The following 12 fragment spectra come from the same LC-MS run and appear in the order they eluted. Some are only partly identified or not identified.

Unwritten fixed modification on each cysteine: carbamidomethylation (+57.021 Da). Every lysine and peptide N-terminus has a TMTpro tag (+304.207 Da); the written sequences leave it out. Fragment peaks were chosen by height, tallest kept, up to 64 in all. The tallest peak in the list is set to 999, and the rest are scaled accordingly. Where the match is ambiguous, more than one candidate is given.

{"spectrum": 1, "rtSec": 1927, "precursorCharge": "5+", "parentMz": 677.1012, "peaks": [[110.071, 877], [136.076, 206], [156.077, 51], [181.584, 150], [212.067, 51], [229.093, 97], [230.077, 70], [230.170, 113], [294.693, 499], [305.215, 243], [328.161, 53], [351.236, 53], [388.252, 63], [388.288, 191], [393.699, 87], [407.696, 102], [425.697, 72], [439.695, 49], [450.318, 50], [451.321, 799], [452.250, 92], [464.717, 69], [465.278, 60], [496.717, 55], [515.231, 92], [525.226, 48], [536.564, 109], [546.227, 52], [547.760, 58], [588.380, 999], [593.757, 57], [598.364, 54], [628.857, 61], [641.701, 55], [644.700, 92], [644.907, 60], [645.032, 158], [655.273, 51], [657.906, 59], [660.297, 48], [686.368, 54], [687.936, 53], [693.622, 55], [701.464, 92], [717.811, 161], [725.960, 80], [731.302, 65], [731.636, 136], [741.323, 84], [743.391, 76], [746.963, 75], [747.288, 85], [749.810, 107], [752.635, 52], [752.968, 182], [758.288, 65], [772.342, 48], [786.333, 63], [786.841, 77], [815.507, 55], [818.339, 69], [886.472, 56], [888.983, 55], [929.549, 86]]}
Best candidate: M[Oxidation]CEHNGHQS[Phospho]DHYNDNNVNNIHK (confidence 98%)
Error: -0.0 ppm | Matched intensity: 61% | Bonds covered: 14 of 21
Fragment ions: {"451.321": "y1", "588.380": "y2", "294.693": "y2^2", "701.464": "y3", "351.236": "y3^2", "815.507": "y4", "929.549": "y5", "465.278": "y5^2", "628.857": "y8^2", "686.368": "y9^2", "743.391": "y10^2", "452.250": "b1", "741.323": "b3", "439.695": "b4^2", "496.717": "b5^2", "525.226": "b6^2", "593.757": "b7^2", "749.810": "b10-98^2", "818.339": "b11-98^2", "229.093": "internal NN", "230.077": "internal ND", "328.161": "internal NNV", "110.071": "imm. H", "136.076": "imm. Y", "305.215": "tag ion"}

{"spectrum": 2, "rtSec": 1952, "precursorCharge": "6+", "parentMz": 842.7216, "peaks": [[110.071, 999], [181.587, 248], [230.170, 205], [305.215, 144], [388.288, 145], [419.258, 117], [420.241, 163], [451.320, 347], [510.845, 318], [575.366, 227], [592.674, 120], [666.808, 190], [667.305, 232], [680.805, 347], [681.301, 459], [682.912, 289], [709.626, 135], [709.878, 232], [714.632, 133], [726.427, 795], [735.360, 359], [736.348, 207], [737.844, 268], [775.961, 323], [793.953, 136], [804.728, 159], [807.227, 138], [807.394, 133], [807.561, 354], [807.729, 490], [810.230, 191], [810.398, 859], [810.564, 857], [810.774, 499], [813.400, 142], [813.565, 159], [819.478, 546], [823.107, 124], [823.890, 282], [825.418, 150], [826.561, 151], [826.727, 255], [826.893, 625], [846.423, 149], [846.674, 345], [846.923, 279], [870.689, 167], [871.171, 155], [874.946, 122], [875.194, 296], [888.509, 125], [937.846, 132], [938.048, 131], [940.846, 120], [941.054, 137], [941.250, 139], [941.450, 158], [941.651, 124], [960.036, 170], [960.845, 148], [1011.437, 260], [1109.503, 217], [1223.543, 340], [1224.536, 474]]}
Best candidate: no reliable match

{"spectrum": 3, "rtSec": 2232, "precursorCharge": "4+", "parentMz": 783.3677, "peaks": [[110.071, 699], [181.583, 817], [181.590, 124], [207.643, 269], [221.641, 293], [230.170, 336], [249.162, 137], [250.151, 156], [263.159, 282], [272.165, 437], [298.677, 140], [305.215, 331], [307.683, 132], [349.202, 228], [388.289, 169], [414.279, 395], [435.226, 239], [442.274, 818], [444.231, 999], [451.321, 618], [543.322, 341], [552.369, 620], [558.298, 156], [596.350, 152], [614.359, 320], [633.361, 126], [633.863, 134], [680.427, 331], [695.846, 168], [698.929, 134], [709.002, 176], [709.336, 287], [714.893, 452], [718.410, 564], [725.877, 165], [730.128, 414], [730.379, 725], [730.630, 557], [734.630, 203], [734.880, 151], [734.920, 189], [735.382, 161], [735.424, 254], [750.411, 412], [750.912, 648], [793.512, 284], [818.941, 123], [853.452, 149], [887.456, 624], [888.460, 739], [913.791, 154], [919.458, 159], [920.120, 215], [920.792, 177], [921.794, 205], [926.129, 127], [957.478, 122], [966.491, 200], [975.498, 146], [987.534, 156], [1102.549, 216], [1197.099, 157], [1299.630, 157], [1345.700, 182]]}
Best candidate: HTATGDVSSS[Phospho]S[Phospho]HAYSRNDIQTK (confidence 25%); alternatively HTATGDVSS[Phospho]SS[Phospho]HAYSRNDIQTK (confidence 20%); alternatively HTATGDVS[Phospho]SSS[Phospho]HAYSRNDIQTK (confidence 20%); alternatively HTATGDVS[Phospho]S[Phospho]SSHAYSRNDIQTK (confidence 10%)
Fragment ions (best match): {"451.321": "y1", "552.369": "y2", "680.427": "y3", "793.512": "y4", "633.361": "y8^2", "714.893": "y9^2", "750.411": "y10^2", "818.941": "y11^2", "442.274": "b1", "221.641": "b1^2", "543.322": "b2", "272.165": "b2^2", "614.359": "b3", "307.683": "b3^2", "887.456": "b6", "444.231": "b6^2", "853.452": "y12-98^2", "263.159": "b2-18^2", "596.350": "b3-18", "298.677": "b3-18^2", "349.202": "b4-18^2", "435.226": "b6-18^2", "414.279": "a1", "110.071": "imm. H", "305.215": "tag ion", "633.863": "y8^2 13C", "750.912": "y10^2 13C"}

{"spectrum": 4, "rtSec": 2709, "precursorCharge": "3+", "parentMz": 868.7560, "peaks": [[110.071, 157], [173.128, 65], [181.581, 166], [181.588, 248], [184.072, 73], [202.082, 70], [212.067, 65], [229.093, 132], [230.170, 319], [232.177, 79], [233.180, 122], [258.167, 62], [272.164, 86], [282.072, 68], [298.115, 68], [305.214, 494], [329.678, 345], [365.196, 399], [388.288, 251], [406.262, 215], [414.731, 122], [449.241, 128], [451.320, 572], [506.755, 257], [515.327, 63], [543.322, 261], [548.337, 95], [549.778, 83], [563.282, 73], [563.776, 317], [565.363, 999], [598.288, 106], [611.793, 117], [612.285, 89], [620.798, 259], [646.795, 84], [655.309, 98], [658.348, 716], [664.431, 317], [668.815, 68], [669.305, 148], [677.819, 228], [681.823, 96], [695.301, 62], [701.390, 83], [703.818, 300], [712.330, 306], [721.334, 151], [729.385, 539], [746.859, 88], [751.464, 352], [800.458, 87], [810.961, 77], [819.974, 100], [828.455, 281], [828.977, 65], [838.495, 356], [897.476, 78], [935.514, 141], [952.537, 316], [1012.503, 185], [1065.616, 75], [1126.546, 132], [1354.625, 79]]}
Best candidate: THDAVS[Phospho]DNNNSINSSVNK (confidence 99%)
Error: -0.5 ppm | Matched intensity: 73% | Bonds covered: 12 of 17
Fragment ions: {"451.320": "y1", "565.363": "y2", "664.431": "y3", "751.464": "y4", "838.495": "y5", "952.537": "y6", "1065.616": "y7", "406.262": "b1", "543.322": "b2", "272.164": "b2^2", "658.348": "b3", "329.678": "b3^2", "729.385": "b4", "365.196": "b4^2", "828.455": "b5", "414.731": "b5^2", "548.337": "y2-17", "935.514": "y6-17", "897.476": "b6-98", "449.241": "b6-98^2", "1012.503": "b7-98", "506.755": "b7-98^2", "1126.546": "b8-98", "563.776": "b8-98^2", "620.798": "b9-98^2", "1354.625": "b10-98", "677.819": "b10-98^2", "721.334": "b11-98^2", "515.327": "a2", "701.390": "a4", "800.458": "a5", "184.072": "internal NS-18", "202.082": "internal NS", "229.093": "internal NN", "110.071": "imm. H", "305.214": "tag ion"}

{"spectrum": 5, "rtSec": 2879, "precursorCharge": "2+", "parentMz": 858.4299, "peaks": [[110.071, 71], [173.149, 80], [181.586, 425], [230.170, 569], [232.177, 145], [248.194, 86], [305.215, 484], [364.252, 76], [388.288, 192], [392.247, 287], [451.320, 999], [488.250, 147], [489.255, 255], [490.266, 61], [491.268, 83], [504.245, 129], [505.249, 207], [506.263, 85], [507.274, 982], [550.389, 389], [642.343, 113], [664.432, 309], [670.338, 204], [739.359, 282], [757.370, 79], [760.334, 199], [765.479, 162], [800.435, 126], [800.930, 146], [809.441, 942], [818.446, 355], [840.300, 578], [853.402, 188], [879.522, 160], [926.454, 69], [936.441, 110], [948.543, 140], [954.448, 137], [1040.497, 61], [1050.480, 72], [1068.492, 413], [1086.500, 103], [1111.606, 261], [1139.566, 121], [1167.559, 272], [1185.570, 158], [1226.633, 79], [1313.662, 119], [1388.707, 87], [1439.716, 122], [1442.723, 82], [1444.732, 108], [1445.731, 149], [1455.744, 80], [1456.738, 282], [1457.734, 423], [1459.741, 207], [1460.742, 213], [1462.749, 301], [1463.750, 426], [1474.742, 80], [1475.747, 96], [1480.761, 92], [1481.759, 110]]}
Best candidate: SDYS[Phospho]NTNVK (confidence 98%)
Error: +1.6 ppm | Matched intensity: 47% | Bonds covered: 8 of 8
Fragment ions: {"451.320": "y1", "550.389": "y2", "664.432": "y3", "765.479": "y4", "879.522": "y5", "392.247": "b1", "507.274": "b2", "670.338": "b3", "948.543": "y6-98", "1111.606": "y7-98", "1226.633": "y8-98", "739.359": "b4-98", "853.402": "b5-98", "954.448": "b6-98", "1068.492": "b7-98", "1167.559": "b8-98", "364.252": "a1", "642.343": "a3", "809.441": "precursor-98^2", "305.215": "tag ion"}

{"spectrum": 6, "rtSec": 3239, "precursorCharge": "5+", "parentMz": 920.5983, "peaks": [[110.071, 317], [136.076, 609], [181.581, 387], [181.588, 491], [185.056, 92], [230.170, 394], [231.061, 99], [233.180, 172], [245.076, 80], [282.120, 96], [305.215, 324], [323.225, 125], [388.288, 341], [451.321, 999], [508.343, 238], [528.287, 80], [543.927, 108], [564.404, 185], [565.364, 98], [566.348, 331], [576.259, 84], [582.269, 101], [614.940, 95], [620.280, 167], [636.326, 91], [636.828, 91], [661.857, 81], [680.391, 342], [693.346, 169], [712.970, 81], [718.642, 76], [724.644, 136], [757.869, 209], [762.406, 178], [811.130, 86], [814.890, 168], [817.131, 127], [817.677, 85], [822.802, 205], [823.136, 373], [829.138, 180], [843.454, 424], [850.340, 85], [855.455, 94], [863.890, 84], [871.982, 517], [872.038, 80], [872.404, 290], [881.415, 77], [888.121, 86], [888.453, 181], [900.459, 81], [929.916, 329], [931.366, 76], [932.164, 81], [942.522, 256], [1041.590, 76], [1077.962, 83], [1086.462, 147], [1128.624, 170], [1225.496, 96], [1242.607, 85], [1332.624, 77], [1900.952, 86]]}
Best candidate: TNNQHRSENENDDES[Phospho]DYDDDEELQGHSVVYNDK (confidence 98%)
Error: +0.8 ppm | Matched intensity: 51% | Bonds covered: 16 of 32
Fragment ions: {"451.321": "y1", "566.348": "y2", "680.391": "y3", "843.454": "y4", "942.522": "y5", "1041.590": "y6", "1128.624": "y7", "661.857": "y9^2", "762.406": "b4", "528.287": "b6^2", "636.326": "b8^2", "693.346": "b9^2", "757.869": "b10^2", "814.890": "b11^2", "872.404": "b12^2", "929.916": "b13^2", "620.280": "b13^3", "863.890": "b12-17^2", "1086.462": "b16-98^2", "231.061": "internal DD", "245.076": "internal DE", "282.120": "internal GHS", "110.071": "imm. H", "136.076": "imm. Y", "305.215": "tag ion", "636.828": "b8^2 13C"}

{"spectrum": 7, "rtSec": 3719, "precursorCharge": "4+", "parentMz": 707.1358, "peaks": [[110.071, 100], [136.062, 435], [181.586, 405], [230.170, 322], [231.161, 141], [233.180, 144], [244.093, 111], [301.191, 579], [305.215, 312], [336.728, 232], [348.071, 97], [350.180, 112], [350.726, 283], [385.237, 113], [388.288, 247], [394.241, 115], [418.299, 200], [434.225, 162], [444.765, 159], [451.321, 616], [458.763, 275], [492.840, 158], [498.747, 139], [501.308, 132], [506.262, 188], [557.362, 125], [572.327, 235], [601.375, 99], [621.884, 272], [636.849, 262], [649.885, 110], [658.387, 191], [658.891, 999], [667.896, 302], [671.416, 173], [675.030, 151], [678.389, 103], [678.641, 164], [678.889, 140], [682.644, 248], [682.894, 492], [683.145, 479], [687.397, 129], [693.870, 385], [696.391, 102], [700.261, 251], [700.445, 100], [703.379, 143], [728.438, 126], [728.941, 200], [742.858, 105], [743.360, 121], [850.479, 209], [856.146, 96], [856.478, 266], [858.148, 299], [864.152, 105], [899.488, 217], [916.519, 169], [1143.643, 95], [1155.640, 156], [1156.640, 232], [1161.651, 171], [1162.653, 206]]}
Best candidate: RAS[Phospho]VSEINENVEETKK (confidence 99%)
Error: -0.4 ppm | Matched intensity: 46% | Bonds covered: 8 of 15
Fragment ions: {"451.321": "y1", "492.840": "y3^2", "557.362": "y4^2", "621.884": "y5^2", "671.416": "y6^2", "728.438": "y7^2", "231.161": "b1^2", "350.180": "b3^2", "742.858": "b10^2", "601.375": "b3-98", "301.191": "b3-98^2", "700.445": "b4-98", "350.726": "b4-98^2", "394.241": "b5-98^2", "434.225": "b5-18^2", "916.519": "b6-98", "458.763": "b6-98^2", "498.747": "b6-18^2", "1143.643": "b8-98", "572.327": "b8-98^2", "636.849": "b9-98^2", "693.870": "b10-98^2", "682.644": "precursor-98^4", "305.215": "tag ion", "682.894": "precursor-98^4 13C", "683.145": "precursor-98^4 13C2", "728.941": "y7^2 13C", "743.360": "b10^2 13C"}

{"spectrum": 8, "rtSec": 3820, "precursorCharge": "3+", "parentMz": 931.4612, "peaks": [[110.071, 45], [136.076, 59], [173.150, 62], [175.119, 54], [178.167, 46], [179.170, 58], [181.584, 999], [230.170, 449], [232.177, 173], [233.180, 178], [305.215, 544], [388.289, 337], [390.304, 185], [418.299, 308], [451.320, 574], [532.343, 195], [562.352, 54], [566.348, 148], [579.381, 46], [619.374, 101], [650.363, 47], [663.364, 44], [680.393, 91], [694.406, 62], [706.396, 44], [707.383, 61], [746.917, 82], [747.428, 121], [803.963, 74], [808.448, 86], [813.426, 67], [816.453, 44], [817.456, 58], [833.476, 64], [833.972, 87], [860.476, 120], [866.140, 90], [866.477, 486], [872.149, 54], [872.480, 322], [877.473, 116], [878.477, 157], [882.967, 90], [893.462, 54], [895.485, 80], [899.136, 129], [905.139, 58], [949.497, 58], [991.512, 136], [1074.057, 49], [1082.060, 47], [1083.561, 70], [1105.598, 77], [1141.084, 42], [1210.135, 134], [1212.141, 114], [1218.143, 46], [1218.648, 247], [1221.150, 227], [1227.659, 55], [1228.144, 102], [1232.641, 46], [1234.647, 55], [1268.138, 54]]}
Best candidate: LNSQS[Phospho]DKEINS[Phospho]QNDK (confidence 99%)
Error: +0.2 ppm | Matched intensity: 34% | Bonds covered: 8 of 14
Fragment ions: {"451.320": "y1", "566.348": "y2", "680.393": "y3", "808.448": "y4", "418.299": "b1", "532.343": "b2", "619.374": "b3", "747.428": "b4", "663.364": "y3-17", "877.473": "y5-98", "991.512": "y6-98", "833.476": "y9-98^2", "816.453": "b5-98", "746.917": "b8-98^2", "860.476": "b10-98^2", "390.304": "a1", "305.215": "tag ion", "833.972": "y9-98^2 13C"}

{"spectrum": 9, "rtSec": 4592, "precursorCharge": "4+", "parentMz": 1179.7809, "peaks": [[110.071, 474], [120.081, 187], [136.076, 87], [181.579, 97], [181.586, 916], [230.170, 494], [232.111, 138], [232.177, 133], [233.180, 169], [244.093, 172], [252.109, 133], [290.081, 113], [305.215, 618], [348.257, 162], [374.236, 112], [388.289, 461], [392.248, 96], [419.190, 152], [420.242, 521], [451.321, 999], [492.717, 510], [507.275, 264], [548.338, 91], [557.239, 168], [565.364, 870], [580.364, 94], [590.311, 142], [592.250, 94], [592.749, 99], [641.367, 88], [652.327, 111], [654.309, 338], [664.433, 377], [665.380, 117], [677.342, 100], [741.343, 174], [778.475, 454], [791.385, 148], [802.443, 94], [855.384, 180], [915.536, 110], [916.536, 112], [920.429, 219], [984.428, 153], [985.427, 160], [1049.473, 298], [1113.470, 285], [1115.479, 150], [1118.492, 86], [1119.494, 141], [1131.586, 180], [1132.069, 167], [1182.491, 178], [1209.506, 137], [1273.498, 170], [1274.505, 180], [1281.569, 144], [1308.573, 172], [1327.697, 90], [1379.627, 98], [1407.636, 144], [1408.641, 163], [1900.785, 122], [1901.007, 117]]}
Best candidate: DSM[Oxidation]SNEECVVFINNS[Phospho]DDEKYEDTNNM[Oxidation]HNVNK (confidence 55%); alternatively DSM[Oxidation]SNEECVVFINNSDDEKYEDT[Phospho]NNM[Oxidation]HNVNK (confidence 30%); alternatively DSM[Oxidation]SNEECVVFINNSDDEKY[Phospho]EDTNNM[Oxidation]HNVNK (confidence 5%)
Fragment ions (best match): {"451.321": "y1", "565.364": "y2", "664.433": "y3", "778.475": "y4", "915.536": "y5", "420.242": "b1", "507.275": "b2", "654.309": "b3", "741.343": "b4", "855.384": "b5", "984.428": "b6", "1113.470": "b7", "1273.498": "b8", "548.338": "y2-17", "590.311": "b3-64", "677.342": "b4-64", "791.385": "b5-64", "920.429": "b6-64", "1049.473": "b7-64", "1209.506": "b8-64", "1308.573": "b9-64", "1407.636": "b10-64", "392.248": "a1", "244.093": "internal NE", "252.109": "internal HN", "290.081": "internal EC", "110.071": "imm. H", "120.081": "imm. F", "136.076": "imm. Y", "305.215": "tag ion", "916.536": "y5 13C", "985.427": "b6 13C", "1274.505": "b8 13C", "1408.641": "b10-64 13C"}

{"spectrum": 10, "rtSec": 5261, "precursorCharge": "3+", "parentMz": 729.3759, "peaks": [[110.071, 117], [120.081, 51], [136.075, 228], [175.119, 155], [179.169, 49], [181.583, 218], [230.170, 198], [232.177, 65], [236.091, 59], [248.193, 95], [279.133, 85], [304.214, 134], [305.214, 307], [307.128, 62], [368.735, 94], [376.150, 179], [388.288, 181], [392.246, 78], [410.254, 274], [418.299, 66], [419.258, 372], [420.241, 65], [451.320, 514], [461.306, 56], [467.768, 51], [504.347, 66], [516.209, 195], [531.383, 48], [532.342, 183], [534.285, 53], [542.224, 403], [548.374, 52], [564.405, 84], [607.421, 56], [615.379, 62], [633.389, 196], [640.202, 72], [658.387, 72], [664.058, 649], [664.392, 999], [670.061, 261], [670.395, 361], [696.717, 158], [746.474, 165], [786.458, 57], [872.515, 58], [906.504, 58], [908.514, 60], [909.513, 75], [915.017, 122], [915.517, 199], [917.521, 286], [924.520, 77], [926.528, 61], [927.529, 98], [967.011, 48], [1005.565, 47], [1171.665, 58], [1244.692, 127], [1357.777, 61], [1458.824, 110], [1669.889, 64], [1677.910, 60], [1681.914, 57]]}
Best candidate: NITIGS[Phospho]LADT[Phospho]EKR (confidence 99%)
Error: +0.8 ppm | Matched intensity: 26% | Bonds covered: 7 of 12
Fragment ions: {"175.119": "y1", "607.421": "y2", "304.214": "y2^2", "368.735": "y3^2", "419.258": "b1", "532.342": "b2", "633.389": "b3", "746.474": "b4", "410.254": "y4-98^2", "467.768": "y5-98^2", "1005.565": "y6-98", "1669.889": "y12-98", "615.379": "b3-18", "872.515": "b6-98", "1171.665": "b9-98", "504.347": "a2", "696.717": "precursor-98^3", "305.214": "tag ion"}

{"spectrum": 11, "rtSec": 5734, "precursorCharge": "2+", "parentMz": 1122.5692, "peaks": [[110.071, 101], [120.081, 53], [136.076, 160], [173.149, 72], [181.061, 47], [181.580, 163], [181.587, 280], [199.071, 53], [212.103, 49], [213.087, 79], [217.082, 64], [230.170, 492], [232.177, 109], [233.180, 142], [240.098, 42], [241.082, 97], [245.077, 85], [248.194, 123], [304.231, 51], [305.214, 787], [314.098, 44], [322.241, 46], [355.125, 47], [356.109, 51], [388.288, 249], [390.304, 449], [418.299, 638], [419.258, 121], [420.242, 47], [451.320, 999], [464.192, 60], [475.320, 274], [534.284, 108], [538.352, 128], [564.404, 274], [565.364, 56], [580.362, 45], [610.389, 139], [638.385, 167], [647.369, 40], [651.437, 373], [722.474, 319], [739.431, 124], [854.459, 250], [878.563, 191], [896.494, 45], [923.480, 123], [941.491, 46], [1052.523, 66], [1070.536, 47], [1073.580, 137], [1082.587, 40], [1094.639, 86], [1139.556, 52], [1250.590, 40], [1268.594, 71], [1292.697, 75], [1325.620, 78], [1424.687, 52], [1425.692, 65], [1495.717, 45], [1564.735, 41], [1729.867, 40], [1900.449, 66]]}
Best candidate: IGYTDSES[Phospho]EGVASIK (confidence 90%); alternatively IGYTDS[Phospho]ESEGVASIK (confidence 10%)
Error: +0.8 ppm | Matched intensity: 64% | Bonds covered: 12 of 14
Fragment ions (best match): {"451.320": "y1", "564.404": "y2", "651.437": "y3", "722.474": "y4", "878.563": "y6", "418.299": "b1", "475.320": "b2", "638.385": "b3", "739.431": "b4", "854.459": "b5", "941.491": "b6", "1070.536": "b7", "1292.697": "y10-98", "923.480": "b6-18", "1052.523": "b7-18", "1139.556": "b8-98", "1268.594": "b9-98", "1325.620": "b10-98", "1424.687": "b11-98", "1495.717": "b12-98", "390.304": "a1", "610.389": "a3", "1073.580": "precursor-98^2", "199.071": "internal TD-18", "217.082": "internal TD", "136.076": "imm. Y", "305.214": "tag ion", "1425.692": "b11-98 13C"}

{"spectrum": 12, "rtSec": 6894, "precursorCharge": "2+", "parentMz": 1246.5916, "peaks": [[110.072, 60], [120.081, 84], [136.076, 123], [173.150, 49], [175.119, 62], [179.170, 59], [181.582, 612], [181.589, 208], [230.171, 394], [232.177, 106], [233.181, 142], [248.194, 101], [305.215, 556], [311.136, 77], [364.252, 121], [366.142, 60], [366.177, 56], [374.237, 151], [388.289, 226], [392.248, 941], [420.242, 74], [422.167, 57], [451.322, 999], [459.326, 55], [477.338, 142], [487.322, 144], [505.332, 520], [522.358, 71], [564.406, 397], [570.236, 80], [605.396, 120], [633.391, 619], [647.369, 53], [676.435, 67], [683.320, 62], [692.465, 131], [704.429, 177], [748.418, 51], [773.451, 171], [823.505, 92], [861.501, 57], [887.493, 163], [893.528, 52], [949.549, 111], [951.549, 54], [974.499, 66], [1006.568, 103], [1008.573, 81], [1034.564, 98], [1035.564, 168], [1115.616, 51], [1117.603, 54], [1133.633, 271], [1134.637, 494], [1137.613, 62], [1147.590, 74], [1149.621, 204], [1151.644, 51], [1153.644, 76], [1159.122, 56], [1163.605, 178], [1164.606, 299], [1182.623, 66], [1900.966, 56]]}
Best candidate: SIQAS[Phospho]NFEPSGS[Phospho]MQLK (confidence 80%); alternatively SIQAS[Phospho]NFEPS[Phospho]GSMQLK (confidence 20%)
Fragment ions (best match): {"451.322": "y1", "564.406": "y2", "692.465": "y3", "823.505": "y4", "392.248": "b1", "505.332": "b2", "633.391": "b3", "704.429": "b4", "949.549": "y6-98", "1133.633": "y8-98", "487.322": "b2-18", "773.451": "b5-98", "887.493": "b6-98", "1034.564": "b7-98", "1163.605": "b8-98", "364.252": "a1", "477.338": "a2", "605.396": "a3", "676.435": "a4", "120.081": "imm. F", "305.215": "tag ion"}

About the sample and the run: The sample comes from Plasmodium falciparum 3D7. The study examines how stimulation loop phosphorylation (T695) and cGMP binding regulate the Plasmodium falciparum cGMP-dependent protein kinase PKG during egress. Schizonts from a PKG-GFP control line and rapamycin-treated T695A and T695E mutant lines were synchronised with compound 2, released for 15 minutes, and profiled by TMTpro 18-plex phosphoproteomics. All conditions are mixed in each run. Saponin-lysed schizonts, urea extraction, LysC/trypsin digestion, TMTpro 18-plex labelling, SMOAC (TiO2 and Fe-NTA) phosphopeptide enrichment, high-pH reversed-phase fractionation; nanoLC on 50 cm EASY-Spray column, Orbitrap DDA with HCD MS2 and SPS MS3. Experimental condition: strain: 3D7; material: schizonts; treatment: compound 2 for 2 h then washout for 15 min; extract: phosphopeptides (SMOAC TiO2 and Fe-NTA), high pH reversed-phase fraction; tmt mix: PKG-GFP control, pkg T695A and pkg T695E lines (rapamycin treated), 3 biological x 2 technical replicates; fraction: 4. The protein sample was treated with trypsin for digestion. Recorded with HCD fragmentation (instrument: Orbitrap Eclipse).